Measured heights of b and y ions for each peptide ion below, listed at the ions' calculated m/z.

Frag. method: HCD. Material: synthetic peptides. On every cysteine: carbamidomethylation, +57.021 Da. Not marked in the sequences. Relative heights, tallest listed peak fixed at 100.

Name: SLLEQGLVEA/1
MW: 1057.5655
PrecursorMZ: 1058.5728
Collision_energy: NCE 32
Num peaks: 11
201.1234 100 b_2
219.0975 7 y_2
314.2074 83 b_3
318.1660 9 y_3
443.2500 54 b_4
571.3086 17 b_5
616.3301 8 y_6
628.3301 95 b_6
741.4141 40 b_7
840.4825 8 b_8
969.5251 3 b_9

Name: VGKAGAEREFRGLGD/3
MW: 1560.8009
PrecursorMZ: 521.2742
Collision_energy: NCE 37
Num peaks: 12
134.0448 2 y_1
157.0972 3 b_2
191.0663 3 y_2
356.2292 3 b_4
475.2462 4 y_8 2+
575.2860 2 y_10 2+
603.7968 31 y_11 2+
639.3153 100 y_12 2+
664.3413 5 y_6
703.3628 16 y_13 2+
731.8735 75 y_14 2+
793.3839 2 y_7

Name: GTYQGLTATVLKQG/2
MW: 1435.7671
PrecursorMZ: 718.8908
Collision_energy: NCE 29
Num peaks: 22
159.0764 9 b_2
204.0979 53 y_2
322.1397 11 b_3
332.1928 96 y_3
445.2769 52 y_4
450.1983 18 b_4
507.2198 9 b_5
544.3453 24 y_5
558.3246 5 y_11 2+
620.3038 9 b_6
639.8563 4 y_12 2+
645.3930 31 y_6
716.4301 36 y_7
721.3515 6 b_7
792.3887 7 b_8
817.4778 71 y_8
893.4363 5 b_9
930.5618 17 y_9
987.5833 100 y_10
992.5048 6 b_10
1105.5887 5 b_11
1115.6418 23 y_11

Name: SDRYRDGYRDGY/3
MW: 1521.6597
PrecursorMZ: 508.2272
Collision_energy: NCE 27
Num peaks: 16
182.0812 9 y_1
203.0663 3 b_2
239.1026 2 y_2
339.6695 7 b_5 2+
359.1674 3 b_3
397.1830 100 b_6 2+
423.1748 2 y_7 2+
501.2254 3 y_8 2+
507.2254 3 b_8 2+
510.2307 3 y_4
582.7571 10 y_9 2+
585.2759 2 b_9 2+
671.3002 3 b_11 2+
673.2940 3 y_5
730.3155 46 y_6
845.3424 6 y_7